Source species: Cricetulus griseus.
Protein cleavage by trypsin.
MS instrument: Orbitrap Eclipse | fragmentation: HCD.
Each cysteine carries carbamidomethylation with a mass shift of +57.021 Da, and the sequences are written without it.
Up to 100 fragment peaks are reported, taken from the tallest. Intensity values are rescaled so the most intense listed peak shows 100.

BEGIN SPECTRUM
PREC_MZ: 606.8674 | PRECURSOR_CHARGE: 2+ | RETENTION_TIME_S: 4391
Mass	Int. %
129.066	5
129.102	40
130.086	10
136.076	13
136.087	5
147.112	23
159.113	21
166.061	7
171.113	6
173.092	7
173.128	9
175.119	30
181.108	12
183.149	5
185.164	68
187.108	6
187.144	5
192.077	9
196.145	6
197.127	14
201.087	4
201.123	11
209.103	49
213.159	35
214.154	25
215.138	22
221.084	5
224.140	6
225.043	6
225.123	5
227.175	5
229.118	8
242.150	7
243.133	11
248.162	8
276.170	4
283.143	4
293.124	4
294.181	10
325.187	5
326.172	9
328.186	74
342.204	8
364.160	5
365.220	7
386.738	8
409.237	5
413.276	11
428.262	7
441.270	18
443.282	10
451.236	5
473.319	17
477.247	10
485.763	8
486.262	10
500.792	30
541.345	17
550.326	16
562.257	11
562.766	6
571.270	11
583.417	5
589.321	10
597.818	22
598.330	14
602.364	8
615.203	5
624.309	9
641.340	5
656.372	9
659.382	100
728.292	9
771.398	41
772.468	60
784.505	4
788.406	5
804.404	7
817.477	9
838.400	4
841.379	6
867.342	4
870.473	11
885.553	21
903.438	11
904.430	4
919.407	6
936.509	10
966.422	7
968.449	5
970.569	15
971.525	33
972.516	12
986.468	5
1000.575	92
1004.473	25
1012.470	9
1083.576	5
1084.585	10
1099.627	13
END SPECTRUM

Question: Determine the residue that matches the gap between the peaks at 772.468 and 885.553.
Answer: That is a gap of 113.085, so it matches leucine or isoleucine (L/I) (residue mass 113.084).

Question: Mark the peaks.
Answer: 175.119 y1 | 473.319 y4 | 602.364 y5 | 659.382 y6 | 772.468 y7 | 386.738 y7++ | 885.553 y8 | 443.282 y8++ | 1000.575 y9 | 500.792 y9++ | 550.326 y10++ | 213.159 b2 | 328.186 b3 | 441.270 b4 | 185.164 a2 | 413.276 a4 | 171.113 internal LG | 201.123 internal DL-CO | 227.175 internal LL | 229.118 internal DL | 342.204 internal DLL

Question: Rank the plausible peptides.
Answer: LVDLLGEGLKR - very high, 99%

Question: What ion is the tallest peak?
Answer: The peak at m/z 659.382 belongs to y6, i.e. the last 6 residues (GEGLKR), charge 1+.

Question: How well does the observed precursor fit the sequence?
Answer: Theoretical m/z 606.8692; mass error -2.9 ppm.